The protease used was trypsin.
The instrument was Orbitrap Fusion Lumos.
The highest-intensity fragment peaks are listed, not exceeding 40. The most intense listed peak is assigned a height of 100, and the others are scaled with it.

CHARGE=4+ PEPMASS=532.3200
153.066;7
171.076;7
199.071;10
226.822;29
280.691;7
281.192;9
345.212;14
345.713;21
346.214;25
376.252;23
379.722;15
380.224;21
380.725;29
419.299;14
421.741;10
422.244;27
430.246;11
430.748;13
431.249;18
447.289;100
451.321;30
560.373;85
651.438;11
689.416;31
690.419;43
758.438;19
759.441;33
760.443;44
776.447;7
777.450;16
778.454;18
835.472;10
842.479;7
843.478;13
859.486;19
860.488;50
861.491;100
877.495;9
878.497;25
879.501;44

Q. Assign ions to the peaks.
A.
451.321 → y1
651.438 → y3
376.252 → b1
447.289 → b2
560.373 → b3
689.416 → b4
776.447 → b5
877.495 → b6
758.438 → b5-H2O
859.486 → b6-H2O

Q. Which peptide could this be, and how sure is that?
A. (+304.21)-AALESTLAAITESLK(+304.21), 99%

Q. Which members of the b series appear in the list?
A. b1, b2, b3, b4, b5 and b6.

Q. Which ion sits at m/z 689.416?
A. For m/z 689.416, the assignment is b4: the first 4 residues (AALE), charge 1+.